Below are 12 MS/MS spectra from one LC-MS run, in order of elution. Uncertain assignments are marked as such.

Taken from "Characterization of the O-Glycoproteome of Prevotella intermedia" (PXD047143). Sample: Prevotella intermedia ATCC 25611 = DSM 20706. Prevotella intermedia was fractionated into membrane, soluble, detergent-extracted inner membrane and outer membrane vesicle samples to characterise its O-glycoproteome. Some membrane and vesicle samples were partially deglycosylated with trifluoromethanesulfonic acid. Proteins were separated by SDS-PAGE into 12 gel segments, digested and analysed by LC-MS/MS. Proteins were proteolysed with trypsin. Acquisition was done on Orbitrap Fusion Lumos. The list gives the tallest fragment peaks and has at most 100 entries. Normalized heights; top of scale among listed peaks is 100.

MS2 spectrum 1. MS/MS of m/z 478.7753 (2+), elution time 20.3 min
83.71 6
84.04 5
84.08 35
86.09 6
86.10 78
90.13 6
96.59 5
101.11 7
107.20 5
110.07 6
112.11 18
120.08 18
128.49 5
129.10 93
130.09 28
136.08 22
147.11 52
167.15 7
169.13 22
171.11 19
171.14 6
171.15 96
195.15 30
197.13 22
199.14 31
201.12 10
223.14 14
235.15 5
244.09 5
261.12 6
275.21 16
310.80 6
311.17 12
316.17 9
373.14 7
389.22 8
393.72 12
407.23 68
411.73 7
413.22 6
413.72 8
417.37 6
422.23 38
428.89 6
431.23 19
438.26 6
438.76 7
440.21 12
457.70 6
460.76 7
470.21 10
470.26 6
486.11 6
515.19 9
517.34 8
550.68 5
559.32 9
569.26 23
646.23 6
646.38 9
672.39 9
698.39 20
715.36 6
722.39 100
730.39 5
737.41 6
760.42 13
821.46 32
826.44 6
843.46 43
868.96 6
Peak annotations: no assignments
ID: none found

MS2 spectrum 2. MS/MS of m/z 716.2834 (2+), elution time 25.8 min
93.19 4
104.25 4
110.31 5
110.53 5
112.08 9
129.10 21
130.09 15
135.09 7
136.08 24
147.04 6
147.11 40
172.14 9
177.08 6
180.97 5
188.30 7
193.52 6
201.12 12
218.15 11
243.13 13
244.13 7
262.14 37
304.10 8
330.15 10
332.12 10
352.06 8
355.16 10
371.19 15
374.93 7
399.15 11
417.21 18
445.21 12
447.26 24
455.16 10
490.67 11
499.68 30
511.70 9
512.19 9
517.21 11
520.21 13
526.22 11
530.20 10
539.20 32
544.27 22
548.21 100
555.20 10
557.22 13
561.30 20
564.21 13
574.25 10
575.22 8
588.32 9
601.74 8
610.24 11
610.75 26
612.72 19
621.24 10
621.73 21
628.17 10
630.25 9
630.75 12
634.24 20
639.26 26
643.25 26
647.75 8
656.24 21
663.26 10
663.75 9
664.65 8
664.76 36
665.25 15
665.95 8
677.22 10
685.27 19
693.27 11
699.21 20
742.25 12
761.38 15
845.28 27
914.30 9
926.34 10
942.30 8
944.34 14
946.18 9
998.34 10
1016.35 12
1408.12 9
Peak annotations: no assignments
ID: no reliable match

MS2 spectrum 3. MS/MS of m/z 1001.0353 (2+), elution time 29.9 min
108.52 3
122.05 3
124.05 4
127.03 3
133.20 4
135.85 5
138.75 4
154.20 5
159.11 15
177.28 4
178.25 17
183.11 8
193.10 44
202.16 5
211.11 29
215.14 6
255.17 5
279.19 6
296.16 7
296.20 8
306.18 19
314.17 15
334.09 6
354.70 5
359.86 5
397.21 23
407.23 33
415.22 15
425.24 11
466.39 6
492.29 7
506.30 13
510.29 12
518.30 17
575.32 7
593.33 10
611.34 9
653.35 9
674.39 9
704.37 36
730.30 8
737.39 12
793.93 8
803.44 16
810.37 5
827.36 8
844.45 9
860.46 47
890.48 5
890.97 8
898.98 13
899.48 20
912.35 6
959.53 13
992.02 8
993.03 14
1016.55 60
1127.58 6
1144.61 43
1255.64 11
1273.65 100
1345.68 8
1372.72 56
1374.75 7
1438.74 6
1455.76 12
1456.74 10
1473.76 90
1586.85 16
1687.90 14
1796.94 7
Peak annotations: no assignments
ID: no peptide assigned

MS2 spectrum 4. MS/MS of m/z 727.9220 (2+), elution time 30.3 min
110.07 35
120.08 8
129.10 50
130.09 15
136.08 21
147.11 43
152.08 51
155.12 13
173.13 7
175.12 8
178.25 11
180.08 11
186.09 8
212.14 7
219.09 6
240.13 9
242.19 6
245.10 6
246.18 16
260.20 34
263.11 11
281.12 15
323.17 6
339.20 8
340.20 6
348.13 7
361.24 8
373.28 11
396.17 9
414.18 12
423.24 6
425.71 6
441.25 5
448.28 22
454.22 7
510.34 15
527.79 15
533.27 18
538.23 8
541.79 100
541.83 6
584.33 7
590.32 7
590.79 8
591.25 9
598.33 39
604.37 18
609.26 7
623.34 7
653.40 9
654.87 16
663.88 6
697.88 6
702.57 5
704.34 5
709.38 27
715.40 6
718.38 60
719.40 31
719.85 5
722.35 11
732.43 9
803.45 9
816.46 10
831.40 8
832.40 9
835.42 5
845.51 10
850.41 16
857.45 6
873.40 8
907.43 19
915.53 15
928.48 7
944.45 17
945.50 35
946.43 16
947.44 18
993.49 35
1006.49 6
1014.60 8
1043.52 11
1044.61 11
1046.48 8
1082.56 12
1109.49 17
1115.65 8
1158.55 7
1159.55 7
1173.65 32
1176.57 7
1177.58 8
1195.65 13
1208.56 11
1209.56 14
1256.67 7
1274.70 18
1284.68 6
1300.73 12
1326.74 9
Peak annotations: no assignments
ID: unassigned
Seems to contain ions of: IRDVMTDDYVVK/2 at m/z 727.37, with 147.11 y1; 246.18 y2; 623.34 y5; 831.40 b7; 946.43 b8; 1109.49 b9; 1208.56 b10

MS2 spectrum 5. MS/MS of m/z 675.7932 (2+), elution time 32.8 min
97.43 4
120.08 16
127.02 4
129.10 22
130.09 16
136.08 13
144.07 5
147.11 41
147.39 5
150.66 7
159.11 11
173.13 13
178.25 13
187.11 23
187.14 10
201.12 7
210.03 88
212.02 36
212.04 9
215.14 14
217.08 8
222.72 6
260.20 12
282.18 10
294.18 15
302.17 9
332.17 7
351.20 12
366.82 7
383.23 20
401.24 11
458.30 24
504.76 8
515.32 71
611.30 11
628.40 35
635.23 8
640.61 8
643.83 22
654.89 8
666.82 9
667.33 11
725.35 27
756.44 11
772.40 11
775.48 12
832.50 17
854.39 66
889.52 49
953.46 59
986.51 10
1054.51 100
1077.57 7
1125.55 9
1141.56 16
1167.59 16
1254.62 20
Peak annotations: no assignments
ID: no confident match

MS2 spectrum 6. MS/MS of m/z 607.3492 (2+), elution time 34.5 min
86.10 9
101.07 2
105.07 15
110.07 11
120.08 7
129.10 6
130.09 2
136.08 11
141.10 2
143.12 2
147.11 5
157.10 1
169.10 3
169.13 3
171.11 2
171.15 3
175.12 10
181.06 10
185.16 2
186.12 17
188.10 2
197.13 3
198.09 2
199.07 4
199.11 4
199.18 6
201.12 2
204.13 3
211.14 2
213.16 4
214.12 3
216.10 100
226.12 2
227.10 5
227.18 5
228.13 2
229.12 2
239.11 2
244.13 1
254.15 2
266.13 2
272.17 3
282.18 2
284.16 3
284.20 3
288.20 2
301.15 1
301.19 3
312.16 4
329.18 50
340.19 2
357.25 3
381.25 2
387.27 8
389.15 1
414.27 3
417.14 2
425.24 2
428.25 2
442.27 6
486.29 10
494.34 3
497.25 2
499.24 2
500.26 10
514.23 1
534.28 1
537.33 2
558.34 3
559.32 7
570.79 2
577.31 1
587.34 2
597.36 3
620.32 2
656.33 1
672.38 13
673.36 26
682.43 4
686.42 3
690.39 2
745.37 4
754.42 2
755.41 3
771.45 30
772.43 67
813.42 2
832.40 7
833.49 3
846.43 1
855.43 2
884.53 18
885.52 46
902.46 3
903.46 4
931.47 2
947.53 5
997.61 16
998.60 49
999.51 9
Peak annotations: no assignments
ID: unknown

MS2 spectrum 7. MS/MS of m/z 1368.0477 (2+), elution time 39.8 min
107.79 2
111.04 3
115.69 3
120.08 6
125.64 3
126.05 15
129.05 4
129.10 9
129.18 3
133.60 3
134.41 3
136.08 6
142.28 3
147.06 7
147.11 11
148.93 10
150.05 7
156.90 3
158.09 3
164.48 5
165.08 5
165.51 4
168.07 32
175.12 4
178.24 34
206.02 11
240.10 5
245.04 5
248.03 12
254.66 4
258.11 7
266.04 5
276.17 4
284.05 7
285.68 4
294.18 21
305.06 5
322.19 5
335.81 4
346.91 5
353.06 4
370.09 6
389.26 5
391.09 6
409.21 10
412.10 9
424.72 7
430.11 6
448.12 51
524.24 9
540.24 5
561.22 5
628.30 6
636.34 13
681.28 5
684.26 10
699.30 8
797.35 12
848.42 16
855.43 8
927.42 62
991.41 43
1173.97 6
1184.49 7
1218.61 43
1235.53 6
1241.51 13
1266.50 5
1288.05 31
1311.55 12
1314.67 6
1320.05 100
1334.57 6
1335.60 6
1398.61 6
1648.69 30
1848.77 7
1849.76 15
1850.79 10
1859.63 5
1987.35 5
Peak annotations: no assignments
ID: no confident match

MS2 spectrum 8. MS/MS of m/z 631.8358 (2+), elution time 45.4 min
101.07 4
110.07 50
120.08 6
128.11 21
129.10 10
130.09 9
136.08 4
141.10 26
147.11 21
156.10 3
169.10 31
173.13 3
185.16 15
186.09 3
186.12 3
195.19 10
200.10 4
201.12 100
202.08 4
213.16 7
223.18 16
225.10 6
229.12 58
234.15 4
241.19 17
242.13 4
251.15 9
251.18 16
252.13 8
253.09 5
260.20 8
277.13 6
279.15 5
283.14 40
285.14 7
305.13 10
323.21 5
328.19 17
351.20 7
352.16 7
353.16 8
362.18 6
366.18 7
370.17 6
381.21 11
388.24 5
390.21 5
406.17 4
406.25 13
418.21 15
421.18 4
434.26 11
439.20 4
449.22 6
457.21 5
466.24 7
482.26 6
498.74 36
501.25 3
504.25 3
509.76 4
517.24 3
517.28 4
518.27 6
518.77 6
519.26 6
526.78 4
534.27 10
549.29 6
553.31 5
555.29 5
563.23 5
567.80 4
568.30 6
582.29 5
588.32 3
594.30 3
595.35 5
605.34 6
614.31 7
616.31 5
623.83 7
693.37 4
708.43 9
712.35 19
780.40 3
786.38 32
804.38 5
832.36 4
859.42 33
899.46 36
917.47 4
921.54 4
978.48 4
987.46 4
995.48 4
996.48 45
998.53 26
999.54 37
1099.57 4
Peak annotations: no assignments
ID: no reliable match

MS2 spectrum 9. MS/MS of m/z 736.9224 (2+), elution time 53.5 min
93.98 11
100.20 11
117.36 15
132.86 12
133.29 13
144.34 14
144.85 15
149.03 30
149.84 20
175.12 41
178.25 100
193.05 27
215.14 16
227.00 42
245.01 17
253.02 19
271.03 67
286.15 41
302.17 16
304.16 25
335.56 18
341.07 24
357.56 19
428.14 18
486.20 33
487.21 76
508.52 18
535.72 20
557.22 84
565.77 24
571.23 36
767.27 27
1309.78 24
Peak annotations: no assignments
ID: no peptide assigned

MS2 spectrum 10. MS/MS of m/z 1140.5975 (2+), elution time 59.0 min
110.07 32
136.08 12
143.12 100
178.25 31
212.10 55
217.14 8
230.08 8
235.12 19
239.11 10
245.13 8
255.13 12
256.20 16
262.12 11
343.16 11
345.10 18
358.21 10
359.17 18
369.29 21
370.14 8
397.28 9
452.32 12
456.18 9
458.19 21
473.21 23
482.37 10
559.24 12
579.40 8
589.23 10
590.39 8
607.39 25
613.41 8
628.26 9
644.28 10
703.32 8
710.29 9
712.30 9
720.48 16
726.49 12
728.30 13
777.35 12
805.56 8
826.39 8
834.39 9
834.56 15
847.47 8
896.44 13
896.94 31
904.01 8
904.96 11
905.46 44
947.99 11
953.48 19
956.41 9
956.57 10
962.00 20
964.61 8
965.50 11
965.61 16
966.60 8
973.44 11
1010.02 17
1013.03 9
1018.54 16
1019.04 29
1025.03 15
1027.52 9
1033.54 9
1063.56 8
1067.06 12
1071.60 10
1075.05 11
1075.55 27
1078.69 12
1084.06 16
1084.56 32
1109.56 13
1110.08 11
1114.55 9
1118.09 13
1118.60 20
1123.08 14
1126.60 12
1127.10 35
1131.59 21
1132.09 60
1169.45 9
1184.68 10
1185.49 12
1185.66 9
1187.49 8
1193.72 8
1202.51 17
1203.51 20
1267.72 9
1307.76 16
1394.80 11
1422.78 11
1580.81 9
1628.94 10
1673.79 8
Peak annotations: no assignments
ID: no confident match

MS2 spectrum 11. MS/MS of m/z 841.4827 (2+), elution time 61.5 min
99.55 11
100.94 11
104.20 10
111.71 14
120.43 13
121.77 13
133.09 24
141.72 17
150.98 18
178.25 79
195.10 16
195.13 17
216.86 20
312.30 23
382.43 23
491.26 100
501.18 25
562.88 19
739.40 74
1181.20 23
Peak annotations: no assignments
ID: not identified

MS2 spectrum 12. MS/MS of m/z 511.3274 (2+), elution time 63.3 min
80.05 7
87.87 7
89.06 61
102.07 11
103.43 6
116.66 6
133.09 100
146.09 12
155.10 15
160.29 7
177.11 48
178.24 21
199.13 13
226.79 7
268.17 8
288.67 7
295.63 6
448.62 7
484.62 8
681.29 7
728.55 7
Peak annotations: no assignments
ID: no confident match